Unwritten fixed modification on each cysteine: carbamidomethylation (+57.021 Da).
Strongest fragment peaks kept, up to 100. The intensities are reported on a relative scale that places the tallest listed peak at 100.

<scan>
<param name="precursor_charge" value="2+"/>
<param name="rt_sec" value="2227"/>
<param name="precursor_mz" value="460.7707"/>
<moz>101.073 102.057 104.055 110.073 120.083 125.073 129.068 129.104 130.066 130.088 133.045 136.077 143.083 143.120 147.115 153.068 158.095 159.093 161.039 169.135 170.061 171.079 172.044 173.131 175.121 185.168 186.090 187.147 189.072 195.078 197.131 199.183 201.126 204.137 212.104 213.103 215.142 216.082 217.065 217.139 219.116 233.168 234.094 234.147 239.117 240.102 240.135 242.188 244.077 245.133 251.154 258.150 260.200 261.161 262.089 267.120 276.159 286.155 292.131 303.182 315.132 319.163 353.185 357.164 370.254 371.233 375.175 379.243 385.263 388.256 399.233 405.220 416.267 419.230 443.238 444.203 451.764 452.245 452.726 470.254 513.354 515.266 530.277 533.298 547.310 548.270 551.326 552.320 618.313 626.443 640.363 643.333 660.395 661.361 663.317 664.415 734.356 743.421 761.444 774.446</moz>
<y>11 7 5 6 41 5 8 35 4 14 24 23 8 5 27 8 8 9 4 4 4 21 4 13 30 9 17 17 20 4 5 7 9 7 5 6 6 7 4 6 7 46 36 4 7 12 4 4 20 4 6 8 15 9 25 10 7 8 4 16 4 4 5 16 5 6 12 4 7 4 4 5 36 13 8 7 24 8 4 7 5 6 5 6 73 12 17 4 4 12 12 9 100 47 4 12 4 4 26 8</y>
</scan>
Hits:
1. QQLYQLK [0.98]
Chemical formula: C42H69N11O12
Matched intensity: 18%
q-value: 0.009
Protein match: LD-carboxypeptidase (CKN69_10105, A0A7Z8G4P4)
Organism: Carnobacterium divergens
Order taken from the database: none
Fragment matches:
147.12 y1
260.20 y2
388.26 y3
551.33 y4
664.42 y5
129.10 y1-H2O
130.09 y1-NH3
242.19 y2-H2O
371.23 y3-NH3
239.12 b2-H2O
240.10 b2-NH3
353.19 b3-NH3
515.27 b4-H2O
643.33 b5-H2O
101.07 a1
451.76 prec-H2O²⁺
136.08 immonium Y
Further peaks fit a co-eluting peptide: CTLMIQR (2+), giving y1 175.12, b2 262.09, y2 303.18, b3 375.18, y3 416.27, y4 547.31, y5 660.40, y6 761.44

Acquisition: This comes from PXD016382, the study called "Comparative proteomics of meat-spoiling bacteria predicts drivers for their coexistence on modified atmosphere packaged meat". Protein digestion was performed with trypsin. The measurements used Q Exactive HF-X as the mass spectrometer and HCD for fragmentation.